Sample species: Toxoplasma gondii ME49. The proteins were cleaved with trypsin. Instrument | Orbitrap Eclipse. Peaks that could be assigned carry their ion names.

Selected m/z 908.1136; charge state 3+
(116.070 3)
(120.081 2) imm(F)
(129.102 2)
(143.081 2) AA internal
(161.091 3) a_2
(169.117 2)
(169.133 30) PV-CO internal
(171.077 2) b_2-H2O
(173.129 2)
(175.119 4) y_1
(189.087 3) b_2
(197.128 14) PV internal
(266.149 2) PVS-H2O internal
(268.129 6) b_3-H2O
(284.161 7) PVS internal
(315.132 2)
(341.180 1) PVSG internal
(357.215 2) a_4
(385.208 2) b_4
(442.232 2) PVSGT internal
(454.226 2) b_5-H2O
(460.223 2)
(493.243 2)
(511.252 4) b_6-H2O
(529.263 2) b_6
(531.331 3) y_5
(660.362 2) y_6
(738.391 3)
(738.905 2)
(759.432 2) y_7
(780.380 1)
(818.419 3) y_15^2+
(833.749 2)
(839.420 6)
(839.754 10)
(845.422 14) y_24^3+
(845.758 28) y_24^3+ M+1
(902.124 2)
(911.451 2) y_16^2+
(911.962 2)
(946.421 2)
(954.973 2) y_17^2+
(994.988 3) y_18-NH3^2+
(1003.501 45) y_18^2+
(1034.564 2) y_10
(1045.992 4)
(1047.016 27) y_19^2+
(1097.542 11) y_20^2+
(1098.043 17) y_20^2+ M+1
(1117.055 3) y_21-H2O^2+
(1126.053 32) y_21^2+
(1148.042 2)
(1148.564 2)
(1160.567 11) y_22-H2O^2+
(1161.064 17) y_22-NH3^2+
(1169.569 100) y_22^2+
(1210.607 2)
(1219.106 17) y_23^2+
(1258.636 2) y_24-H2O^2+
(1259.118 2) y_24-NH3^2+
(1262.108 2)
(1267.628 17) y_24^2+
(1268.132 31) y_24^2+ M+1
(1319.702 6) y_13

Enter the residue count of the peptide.
It has 26 residues.

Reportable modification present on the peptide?
Yes, record carbamidomethylation on C12.

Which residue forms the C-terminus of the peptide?
Arginine, i.e. R.

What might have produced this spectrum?
STPVSGTSPSWC[Carbamidomethyl]RPSTGAFVETAALR 99%